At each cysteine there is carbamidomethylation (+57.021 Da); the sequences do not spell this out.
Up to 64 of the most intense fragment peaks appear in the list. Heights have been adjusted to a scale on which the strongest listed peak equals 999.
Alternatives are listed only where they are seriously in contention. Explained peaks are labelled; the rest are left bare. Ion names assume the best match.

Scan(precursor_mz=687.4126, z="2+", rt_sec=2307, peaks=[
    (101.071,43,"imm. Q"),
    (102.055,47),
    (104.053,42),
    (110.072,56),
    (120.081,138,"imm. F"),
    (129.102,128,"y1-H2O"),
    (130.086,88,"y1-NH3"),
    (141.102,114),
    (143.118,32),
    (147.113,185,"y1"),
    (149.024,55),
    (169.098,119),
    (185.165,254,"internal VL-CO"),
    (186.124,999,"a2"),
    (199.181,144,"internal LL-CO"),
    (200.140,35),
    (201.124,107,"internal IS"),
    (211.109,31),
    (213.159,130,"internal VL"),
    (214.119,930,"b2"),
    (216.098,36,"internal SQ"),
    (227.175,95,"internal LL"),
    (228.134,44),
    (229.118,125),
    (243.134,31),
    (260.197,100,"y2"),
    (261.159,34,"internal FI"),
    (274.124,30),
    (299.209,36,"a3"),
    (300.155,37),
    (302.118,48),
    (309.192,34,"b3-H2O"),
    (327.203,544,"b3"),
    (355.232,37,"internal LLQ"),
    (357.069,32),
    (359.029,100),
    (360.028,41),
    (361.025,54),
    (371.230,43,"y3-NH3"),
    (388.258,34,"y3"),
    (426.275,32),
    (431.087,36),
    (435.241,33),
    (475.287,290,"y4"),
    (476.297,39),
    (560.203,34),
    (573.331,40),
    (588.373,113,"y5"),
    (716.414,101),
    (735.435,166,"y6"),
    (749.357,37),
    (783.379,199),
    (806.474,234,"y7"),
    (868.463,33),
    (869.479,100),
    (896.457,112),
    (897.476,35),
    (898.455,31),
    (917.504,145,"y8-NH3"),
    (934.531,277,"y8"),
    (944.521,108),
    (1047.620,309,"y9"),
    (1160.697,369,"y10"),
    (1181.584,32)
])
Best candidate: NVLLQAFISQLK
P(correct): 99%
Formula: C64H108N16O17
Precursor mass error: +2.0 ppm
Explained intensity: 74%
From protein: U5 small nuclear ribonucleoprotein 200 kDa helicase (SNRNP200, O75643)
Protein positions: 1060-1071
Organism: Homo sapiens

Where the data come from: Taxon: Homo sapiens. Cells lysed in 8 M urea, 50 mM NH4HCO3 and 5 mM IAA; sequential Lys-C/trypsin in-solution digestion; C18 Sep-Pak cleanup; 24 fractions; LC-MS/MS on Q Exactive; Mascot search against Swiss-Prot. The fragments were produced by HCD.